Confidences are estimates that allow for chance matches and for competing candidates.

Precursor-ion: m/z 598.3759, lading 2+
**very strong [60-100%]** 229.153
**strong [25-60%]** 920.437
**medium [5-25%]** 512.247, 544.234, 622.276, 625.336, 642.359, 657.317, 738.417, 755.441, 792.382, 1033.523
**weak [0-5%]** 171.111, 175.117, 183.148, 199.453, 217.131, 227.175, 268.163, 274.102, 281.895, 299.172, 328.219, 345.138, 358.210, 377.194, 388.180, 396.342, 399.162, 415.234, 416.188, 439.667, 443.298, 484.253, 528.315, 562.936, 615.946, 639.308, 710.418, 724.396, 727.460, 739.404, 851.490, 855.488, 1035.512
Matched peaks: 227.175 = int. LI; 229.153 = y2; 328.219 = y3; 358.210 = int. PFL; 415.234 = int. GPFL; 512.247 = b5-17; 625.336 = b6-17; 642.359 = b6; 738.417 = b7-17; 755.441 = b7; 851.490 = b8-17
Rank 1: INGPFLIIVPL
Estimated probability: 70%
Neutral mass: 1194.737 Da

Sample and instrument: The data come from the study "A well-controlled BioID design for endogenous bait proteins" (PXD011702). Sample from Homo sapiens. The peptides result from digestion with trypsin. The peptides were measured on Q Exactive. Fragments with a clear isotope pattern were recalculated as singly charged ions.